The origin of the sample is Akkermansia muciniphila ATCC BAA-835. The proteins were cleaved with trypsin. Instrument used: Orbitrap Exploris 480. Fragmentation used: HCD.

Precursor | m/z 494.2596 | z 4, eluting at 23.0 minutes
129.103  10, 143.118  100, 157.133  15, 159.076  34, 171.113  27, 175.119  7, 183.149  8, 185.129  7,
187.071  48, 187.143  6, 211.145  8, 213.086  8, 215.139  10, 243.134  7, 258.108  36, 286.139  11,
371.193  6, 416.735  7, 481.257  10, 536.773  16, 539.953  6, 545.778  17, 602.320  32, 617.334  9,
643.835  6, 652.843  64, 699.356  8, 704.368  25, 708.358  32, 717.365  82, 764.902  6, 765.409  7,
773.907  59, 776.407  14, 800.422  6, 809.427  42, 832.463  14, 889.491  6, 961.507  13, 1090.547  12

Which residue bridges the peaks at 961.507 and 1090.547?
Gap of 129.040 observed, consistent with residue mass 129.043 for glutamate (E).

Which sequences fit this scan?
AVDAALETLEEKSGKQER - almost certain, 99%

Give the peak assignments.
143.118 is a2, 157.133 is int AL-CO, 159.076 is int DA-CO, 171.113 is b2, 175.119 is y1, 185.129 is int AL, 187.071 is int DA, 187.143 is int TL-CO, 215.139 is int TL, 243.134 is int LE, 258.108 is int QE, 286.139 is b3, 371.193 is int DAAL, 416.735 is y7++, 481.257 is y8++, 536.773 is y9-H2O++, 539.953 is y14+++, 545.778 is y9++, 602.320 is y10++, 617.334 is y5, 643.835 is y11-H2O++, 652.843 is y11++, 704.368 is y6, 708.358 is y12-H2O++, 717.365 is y12++, 764.902 is y13-H2O++, 765.409 is y13-H2O++ 13C, 773.907 is y13++, 800.422 is y14-H2O++, 809.427 is y14++, 832.463 is y7, 961.507 is y8, 1090.547 is y9